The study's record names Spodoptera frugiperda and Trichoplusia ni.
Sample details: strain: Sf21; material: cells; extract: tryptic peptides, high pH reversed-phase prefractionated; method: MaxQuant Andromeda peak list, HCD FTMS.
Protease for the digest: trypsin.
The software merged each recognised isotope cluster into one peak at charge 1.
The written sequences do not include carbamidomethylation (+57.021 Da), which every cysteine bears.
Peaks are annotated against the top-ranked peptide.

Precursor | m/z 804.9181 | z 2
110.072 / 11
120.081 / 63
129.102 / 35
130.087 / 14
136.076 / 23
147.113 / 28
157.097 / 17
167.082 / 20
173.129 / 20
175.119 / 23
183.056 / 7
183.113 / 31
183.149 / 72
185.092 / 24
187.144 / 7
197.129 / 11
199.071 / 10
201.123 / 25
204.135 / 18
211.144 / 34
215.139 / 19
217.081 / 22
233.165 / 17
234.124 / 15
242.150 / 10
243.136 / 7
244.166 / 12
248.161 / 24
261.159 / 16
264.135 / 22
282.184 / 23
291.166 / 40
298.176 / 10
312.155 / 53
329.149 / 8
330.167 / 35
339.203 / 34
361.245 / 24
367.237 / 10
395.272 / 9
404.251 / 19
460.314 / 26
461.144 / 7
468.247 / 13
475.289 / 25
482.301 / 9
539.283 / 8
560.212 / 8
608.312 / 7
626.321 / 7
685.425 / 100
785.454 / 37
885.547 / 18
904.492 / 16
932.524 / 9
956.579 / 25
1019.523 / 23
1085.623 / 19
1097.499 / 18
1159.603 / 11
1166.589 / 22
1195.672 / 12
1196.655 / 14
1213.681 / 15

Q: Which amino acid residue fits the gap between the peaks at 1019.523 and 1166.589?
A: The gap is 147.066, which matches phenylalanine (F), residue mass 147.068.

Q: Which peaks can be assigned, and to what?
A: y1 147.113, y2 248.161, y3 361.245, y4 460.314, y8 904.492, y9 1019.523, y10 1166.589, b2 201.123, b3 330.167, y1-18 129.102, y1-17 130.087, b2-18 183.113, b3-18 312.155, a2 173.129, internal DNCA 461.144, imm F 120.081

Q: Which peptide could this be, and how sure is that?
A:
#1 ISELFDNCAVVLTK, 0.99

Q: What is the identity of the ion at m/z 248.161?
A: Ion y2 is the peak at m/z 248.161: the last 2 residues (TK), charge 1+.

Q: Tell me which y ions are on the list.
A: y1, y2, y3, y4, y8, y9 and y10.

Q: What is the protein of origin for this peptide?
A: SFRICE_006244 (SFRICE_006244, A0A2H1VY54, Spodoptera frugiperda), residues 1482 to 1495 (not unique: other genes encoding it, 1).